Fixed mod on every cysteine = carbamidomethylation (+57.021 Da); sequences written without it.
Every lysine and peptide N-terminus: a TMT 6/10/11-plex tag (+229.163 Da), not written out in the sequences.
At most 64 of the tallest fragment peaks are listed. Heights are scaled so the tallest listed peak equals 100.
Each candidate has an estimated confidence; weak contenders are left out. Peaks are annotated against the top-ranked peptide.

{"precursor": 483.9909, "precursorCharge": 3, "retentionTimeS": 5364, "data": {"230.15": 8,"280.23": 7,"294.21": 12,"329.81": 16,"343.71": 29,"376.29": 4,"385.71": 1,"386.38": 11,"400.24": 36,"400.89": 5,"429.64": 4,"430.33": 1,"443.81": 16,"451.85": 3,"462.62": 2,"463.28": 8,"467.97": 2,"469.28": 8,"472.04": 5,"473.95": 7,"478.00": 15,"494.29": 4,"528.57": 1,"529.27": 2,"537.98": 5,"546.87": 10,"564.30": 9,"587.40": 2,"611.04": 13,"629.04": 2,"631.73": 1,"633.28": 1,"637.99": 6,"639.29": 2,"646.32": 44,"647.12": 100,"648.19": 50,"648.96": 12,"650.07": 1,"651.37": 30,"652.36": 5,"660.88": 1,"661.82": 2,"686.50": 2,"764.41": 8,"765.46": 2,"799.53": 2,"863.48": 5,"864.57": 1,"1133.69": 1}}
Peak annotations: 376.29 y1, 463.28 y2, 564.30 y3, 651.37 y4, 764.41 y5, 863.48 y6, 587.40 b1, 294.21 b1^2, 343.71 b2^2, 799.53 b3, 400.24 b3^2, 443.81 b4^2, 494.29 b5^2, 537.98 b6^2, 478.00 parent-H2O^3, 652.36 y4 13C, 765.46 y5 13C, 864.57 y6 13C
Suggested sequence: KVISTSK (0.98)
Mods: only the fixed ones; Precursor mass error: -1.8 ppm; Explained intensity: 37%

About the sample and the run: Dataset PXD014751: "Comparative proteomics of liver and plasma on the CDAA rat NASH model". Source species: Rattus norvegicus. The sample: strain: Han Wistar (RjHan:WI); time: 12 weeks on diet; diet: CDAA and CSAA animals mixed in one TMT plex. Enzymatic digestion was performed using trypsin. Instrument = Orbitrap Fusion Lumos; fragmentation = CID. Fragment tolerance: 0.5 m/z.